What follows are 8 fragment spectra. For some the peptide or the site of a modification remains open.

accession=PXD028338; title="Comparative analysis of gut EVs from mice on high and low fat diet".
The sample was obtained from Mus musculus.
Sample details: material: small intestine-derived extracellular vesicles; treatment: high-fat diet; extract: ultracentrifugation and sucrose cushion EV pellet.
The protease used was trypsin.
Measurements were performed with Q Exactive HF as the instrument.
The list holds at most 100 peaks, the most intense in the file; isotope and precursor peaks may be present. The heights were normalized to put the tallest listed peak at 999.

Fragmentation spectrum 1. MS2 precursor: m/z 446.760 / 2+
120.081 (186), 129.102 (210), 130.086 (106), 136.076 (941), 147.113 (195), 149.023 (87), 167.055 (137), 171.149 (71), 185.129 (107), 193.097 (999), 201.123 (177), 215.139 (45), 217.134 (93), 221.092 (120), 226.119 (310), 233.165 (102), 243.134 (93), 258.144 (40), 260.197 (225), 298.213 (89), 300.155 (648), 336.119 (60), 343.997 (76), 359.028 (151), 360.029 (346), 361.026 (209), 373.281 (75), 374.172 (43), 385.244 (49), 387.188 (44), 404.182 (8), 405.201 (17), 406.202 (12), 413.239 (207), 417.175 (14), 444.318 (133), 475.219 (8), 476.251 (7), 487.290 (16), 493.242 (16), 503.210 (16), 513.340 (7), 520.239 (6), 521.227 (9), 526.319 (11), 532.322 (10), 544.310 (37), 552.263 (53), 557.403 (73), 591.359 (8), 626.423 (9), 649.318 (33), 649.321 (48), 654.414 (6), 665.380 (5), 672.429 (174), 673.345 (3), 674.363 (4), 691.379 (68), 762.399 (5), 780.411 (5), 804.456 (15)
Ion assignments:
- y1 +K, 147.113
- y2 +L, 260.197
- y3 +I, 373.281
- b2 +KE, 258.144
- b3 +E, 387.188
- y1-H2O, 129.102
- y1-NH3, 130.086
- y4-NH3, 487.290
Potential peptides:
#1 KEEMILK picked at isotope +2 (prob. 70%)
Measured neutral mass: 891.505 Da (M+2 peak)

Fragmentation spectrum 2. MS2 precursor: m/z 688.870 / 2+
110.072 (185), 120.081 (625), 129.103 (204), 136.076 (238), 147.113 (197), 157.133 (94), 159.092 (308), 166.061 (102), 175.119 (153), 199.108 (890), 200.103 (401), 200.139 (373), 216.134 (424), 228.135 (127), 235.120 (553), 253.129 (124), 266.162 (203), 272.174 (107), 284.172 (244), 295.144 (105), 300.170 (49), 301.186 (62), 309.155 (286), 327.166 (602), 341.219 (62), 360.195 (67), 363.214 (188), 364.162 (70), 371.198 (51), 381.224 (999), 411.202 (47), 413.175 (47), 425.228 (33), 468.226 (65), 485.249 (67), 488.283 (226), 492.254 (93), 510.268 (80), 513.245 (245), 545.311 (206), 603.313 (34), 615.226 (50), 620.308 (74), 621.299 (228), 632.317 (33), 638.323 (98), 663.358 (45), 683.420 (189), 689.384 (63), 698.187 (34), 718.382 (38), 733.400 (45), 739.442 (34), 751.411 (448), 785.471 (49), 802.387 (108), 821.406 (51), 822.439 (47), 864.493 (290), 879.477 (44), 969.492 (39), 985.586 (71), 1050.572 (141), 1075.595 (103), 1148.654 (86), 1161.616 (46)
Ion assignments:
- y1 +K, 147.113
- y2 +H, 284.172
- y3 +P, 381.224
- y4 +E, 510.268
- y5 +Q, 638.323
- y6 +I, 751.411
- y7 +L, 864.493
- y8 +W, 1050.572
- b2 +(+27.99)-VA, 199.108
- b3 +Q, 327.166
- b4 +W, 513.245
- y1-H2O, 129.103
- y2-H2O, 266.162
- y3-H2O, 363.214
- y4-H2O, 492.254
- y5-NH3, 621.299
- y6-H2O, 733.400
- b3-H2O, 309.155
- a4, 485.249
- AQ internal, 200.103
- PH internal, 235.120
- WL-CO internal, 272.174
- WL internal, 300.170
- EPH internal, 364.162
- Imm-H, 110.072
- Imm-W, 159.092
Potential peptides:
#1 (+27.99)-VAQWLIQEPHK (prob. 85%)
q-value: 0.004; Measured neutral mass: 1375.725 Da

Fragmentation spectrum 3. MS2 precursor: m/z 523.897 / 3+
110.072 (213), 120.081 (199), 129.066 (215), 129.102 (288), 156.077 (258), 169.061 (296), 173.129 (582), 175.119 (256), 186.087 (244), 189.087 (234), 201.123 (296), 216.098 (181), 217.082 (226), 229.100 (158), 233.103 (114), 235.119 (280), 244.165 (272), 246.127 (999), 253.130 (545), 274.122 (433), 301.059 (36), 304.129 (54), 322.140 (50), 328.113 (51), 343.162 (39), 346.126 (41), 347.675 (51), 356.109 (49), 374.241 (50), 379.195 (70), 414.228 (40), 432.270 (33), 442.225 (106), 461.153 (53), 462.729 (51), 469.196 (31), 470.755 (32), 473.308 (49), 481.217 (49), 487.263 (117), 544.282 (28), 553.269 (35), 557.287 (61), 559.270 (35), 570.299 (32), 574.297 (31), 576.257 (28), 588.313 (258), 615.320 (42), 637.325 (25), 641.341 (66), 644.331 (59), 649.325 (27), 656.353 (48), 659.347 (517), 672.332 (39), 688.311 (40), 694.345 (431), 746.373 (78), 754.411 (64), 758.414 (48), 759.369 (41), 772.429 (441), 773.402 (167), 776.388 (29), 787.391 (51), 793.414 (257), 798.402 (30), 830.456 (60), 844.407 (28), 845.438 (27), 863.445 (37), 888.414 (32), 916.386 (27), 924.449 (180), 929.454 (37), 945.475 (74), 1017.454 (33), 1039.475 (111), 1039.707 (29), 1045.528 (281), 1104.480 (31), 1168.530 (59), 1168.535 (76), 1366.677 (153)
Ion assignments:
- y1 +H, 156.077
- y2 +P, 253.130
- y4 +PM, 481.217
- y5 +R, 637.325
- y6 +G, 694.345
- y6++, 347.675
- y7 +V, 793.414
- y8 +M, 924.449
- y8++, 462.729
- y9 +D, 1039.475
- y10 +E, 1168.530
- b2 +GQ, 186.087
- y2-H2O, 235.119
- y7-NH3, 776.388
- y10-NH3++, 576.257
- b2-NH3, 169.061
- SEE-H2O internal, 328.113
- SEE internal, 346.126
- GRPM internal, 442.225
- SEED internal, 461.153
- Imm-H, 110.072
Potential peptides:
#1 GQSEEDMVGRPMPH (prob. 99%)
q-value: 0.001; Measured neutral mass: 1568.669 Da

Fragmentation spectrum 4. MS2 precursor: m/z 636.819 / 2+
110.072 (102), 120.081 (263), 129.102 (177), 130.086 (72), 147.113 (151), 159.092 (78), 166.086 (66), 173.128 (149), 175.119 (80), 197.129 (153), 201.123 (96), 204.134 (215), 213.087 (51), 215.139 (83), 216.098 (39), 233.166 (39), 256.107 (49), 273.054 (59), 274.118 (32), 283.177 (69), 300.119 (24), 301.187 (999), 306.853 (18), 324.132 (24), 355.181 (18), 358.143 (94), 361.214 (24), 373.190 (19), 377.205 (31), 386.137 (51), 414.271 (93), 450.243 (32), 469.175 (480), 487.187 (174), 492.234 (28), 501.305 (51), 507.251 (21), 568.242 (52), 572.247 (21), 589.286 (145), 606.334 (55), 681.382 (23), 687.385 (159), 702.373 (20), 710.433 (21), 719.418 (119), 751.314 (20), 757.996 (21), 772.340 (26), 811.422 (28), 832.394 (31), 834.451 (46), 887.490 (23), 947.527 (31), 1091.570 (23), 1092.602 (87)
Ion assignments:
- y1 +K, 147.113
- y2 +G, 204.134
- y3 +P, 301.187
- y4 +L, 414.271
- y5 +S, 501.305
- y6 +W, 687.385
- y8 +TV, 887.490
- b2 +C(+39.99)E, 273.054
- b3 +I, 386.137
- b4 +T, 487.187
- b6 +VW, 772.340
- y1-H2O, 129.102
- y1-NH3, 130.086
- y3-H2O, 283.177
- b4-H2O, 469.175
- b5-H2O, 568.242
- a3, 358.143
- TV-CO internal, 173.128
- IT-H2O internal, 197.129
- TV internal, 201.123
- IT internal, 215.139
- WS-H2O internal, 256.107
- WS internal, 274.118
- VWS internal, 373.190
- Imm-W, 159.092
Potential peptides:
#1 C(+39.99)EITVWSLPGK (prob. 75%)
Measured neutral mass: 1271.623 Da

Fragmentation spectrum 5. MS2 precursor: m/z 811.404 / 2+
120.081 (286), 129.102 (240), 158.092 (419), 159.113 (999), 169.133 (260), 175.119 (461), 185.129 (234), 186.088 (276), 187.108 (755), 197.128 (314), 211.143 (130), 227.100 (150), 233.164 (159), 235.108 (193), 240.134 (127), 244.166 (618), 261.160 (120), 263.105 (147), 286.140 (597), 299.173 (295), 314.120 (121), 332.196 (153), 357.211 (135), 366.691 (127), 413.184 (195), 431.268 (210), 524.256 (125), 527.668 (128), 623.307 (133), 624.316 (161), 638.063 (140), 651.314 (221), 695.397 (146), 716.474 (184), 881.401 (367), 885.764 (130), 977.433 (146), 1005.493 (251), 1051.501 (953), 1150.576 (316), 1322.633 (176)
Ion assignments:
- y1 +R, 175.119
- y4 +FSD, 524.256
- y5 +V, 623.307
- y7 +T(+27.99)E, 881.401
- y9 +GI, 1051.501
- y10 +V, 1150.576
- y12 +GD, 1322.633
- b2 +SV, 187.108
- b4 +LG, 357.211
- y1-NH3, 158.092
- a2, 159.113
- FS internal, 235.108
- LGD internal, 286.140
- Imm-F, 120.081
Potential peptides:
#1 SVLGDVGIT(+27.99)EVFSDR (prob. 55%)
#2 SVLGDVGITEVFS(+27.99)DR (prob. 30%)
Measured neutral mass: 1620.793 Da

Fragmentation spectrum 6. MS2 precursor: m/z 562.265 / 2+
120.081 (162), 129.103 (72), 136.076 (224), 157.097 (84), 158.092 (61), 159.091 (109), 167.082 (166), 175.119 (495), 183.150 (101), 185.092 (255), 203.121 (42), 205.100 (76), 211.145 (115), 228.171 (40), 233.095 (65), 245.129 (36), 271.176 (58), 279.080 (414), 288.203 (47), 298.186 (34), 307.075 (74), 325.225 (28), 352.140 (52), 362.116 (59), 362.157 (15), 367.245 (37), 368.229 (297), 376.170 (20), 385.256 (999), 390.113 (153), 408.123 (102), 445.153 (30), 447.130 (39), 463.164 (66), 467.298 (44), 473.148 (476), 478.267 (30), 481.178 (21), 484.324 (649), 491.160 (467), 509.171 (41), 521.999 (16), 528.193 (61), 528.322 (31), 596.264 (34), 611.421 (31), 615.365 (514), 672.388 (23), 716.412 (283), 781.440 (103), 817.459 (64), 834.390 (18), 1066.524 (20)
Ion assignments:
- y1 +R, 175.119
- y2 +L, 288.203
- y3 +P, 385.256
- y4 +V, 484.324
- y5 +M, 615.365
- y6 +T, 716.412
- y7 +T, 817.459
- b2 +C(+39.99)Y, 307.075
- b3 +T, 408.123
- b4 +T, 509.171
- y1-NH3, 158.092
- y2-NH3, 271.176
- y3-H2O, 367.245
- y3-NH3, 368.229
- y4-NH3, 467.298
- b3-H2O, 390.113
- b4-H2O, 491.160
- a2, 279.080
- a4, 481.178
- PL-CO internal, 183.150
- TM-CO internal, 205.100
- PL internal, 211.145
- TM internal, 233.095
- Imm-Y, 136.076
Potential peptides:
#1 C(+39.99)YTTMVPLR (prob. 75%)
Measured neutral mass: 1122.515 Da

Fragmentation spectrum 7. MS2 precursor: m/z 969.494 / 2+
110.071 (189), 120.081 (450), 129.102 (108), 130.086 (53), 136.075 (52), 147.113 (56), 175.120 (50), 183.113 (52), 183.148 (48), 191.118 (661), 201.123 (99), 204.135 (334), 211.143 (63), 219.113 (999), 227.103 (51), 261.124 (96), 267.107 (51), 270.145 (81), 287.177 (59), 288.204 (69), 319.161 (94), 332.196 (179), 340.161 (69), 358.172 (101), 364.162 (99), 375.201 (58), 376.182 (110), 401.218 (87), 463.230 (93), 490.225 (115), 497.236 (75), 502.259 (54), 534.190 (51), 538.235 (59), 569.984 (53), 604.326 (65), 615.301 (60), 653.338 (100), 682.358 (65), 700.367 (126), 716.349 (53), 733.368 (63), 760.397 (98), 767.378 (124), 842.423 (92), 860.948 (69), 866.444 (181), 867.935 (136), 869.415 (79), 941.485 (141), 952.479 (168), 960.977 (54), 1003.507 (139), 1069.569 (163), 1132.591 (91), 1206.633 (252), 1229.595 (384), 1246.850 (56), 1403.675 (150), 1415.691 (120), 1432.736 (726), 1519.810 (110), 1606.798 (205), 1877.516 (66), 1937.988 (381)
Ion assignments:
- y1 +K, 147.113
- y2 +G, 204.135
- y3 +N(+0.98), 319.161
- y4 +G, 376.182
- y5 +N, 490.225
- y7 +PI, 700.367
- y10 +VNR, 1069.569
- y11 +H, 1206.633
- y13 +PE, 1432.736
- y15 +SS, 1606.798
- b2 +AF, 219.113
- b3 +L, 332.196
- b8, 869.415
- b16++, 867.935
- y1-H2O, 129.102
- y1-NH3, 130.086
- y4-H2O, 358.172
- y13-NH3, 1415.691
- b4-H2O, 401.218
- a2, 191.118
- parent-NH3++, 960.977
- parent, 1937.988
- LS-H2O internal, 183.113
- PI-CO internal, 183.148
- LS internal, 201.123
- PI internal, 211.143
- PE internal, 227.103
- EH internal, 267.107
- PEH internal, 364.162
- PEHV internal, 463.230
- PINGN(+0.98) internal, 497.236
- Imm-H, 110.071
- Imm-F, 120.081
Potential peptides:
#1 AFLSSPEHVNRPINGN(+0.98)GK (prob. 95%)
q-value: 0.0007; Measured neutral mass: 1936.973 Da

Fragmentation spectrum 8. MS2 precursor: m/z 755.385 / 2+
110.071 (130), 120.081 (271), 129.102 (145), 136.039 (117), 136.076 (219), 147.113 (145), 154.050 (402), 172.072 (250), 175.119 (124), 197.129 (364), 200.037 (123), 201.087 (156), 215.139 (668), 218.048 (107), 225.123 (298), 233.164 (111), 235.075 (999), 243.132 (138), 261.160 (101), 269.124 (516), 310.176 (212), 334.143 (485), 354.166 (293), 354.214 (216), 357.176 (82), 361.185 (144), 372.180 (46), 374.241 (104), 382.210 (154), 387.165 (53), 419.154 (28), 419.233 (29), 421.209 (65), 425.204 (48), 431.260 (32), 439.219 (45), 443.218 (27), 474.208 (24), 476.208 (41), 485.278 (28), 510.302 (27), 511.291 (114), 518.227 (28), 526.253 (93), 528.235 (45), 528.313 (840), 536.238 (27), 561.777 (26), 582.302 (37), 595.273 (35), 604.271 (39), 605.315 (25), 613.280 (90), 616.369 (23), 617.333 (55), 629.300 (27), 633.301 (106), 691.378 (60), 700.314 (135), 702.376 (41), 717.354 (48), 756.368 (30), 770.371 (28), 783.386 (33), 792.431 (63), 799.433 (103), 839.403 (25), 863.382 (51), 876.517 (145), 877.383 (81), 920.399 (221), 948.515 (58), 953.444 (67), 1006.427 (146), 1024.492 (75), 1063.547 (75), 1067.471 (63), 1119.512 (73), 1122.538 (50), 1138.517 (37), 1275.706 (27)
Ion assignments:
- y1 +K, 147.113
- y3 +NI, 374.241
- y4 +G, 431.260
- y5 +P, 528.313
- y6 +Y, 691.378
- y7 +T, 792.431
- y9 +GV, 948.515
- y10 +D, 1063.547
- y12 +VI, 1275.706
- b2 +SM(+15.99), 235.075
- b3 +V, 334.143
- y1-H2O, 129.102
- y5-NH3, 511.291
- PGN internal, 269.124
- PGNI internal, 382.210
- GVTY internal, 421.209
- Imm-Y, 136.076
Potential peptides:
#1 SM(+15.99)VIDGVTYPGNIK (prob. 99%)
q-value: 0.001; Measured neutral mass: 1508.755 Da